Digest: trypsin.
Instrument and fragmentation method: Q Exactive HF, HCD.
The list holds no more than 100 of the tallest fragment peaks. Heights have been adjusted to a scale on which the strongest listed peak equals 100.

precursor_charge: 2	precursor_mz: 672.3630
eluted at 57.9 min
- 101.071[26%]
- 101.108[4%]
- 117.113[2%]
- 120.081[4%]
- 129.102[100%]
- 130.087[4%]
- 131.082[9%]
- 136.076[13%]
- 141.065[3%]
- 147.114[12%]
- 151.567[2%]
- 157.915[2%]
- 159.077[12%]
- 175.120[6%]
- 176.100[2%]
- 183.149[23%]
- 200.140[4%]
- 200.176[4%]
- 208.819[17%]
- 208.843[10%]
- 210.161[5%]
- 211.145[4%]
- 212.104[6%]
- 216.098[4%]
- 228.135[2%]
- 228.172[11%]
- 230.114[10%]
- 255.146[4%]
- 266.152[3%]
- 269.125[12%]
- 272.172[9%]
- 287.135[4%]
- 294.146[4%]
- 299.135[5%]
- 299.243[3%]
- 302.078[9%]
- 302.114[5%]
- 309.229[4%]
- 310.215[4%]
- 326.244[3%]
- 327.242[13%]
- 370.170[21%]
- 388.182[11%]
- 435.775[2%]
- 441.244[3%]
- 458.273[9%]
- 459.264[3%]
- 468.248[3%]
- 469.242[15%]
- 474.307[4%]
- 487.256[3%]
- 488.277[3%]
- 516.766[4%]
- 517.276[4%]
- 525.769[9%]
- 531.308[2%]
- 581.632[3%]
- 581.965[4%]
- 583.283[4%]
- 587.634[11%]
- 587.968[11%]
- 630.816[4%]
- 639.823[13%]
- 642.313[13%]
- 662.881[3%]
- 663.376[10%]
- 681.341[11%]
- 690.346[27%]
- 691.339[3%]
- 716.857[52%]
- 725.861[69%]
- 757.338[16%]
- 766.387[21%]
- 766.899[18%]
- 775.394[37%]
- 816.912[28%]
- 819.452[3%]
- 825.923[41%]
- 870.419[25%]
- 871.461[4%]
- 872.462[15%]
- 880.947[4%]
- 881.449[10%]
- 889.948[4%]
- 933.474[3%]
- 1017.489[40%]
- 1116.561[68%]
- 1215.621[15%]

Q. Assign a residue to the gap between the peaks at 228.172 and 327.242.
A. The match is valine (V): gap 99.070, residue mass 99.068.

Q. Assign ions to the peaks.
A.
  147.114 y1 +K
  468.248 y4 +TGY
  642.313 y6 +SS
  757.338 y7 +D
  870.419 y8 +L
  1017.489 y9 +F
  1116.561 y10 +V
  1215.621 y11 +V
  228.172 b2 +KV
  327.242 b3 +V
  474.307 b4 +F
  129.102 y1-H2O
  130.087 y1-NH3
  370.170 y7-H2O++
  210.161 b2-H2O
  211.145 b2-NH3
  309.229 b3-H2O
  310.215 b3-NH3
  101.108 a1
  200.176 a2
  299.243 a3
  120.081 imm F
  136.076 imm Y

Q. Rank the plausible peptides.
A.
#1 KVVFLDSSTGYK: 0.99

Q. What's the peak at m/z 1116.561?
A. The ion y10 accounts for m/z 1116.561: the last 10 residues (VFLDSSTGYK), charge 1+.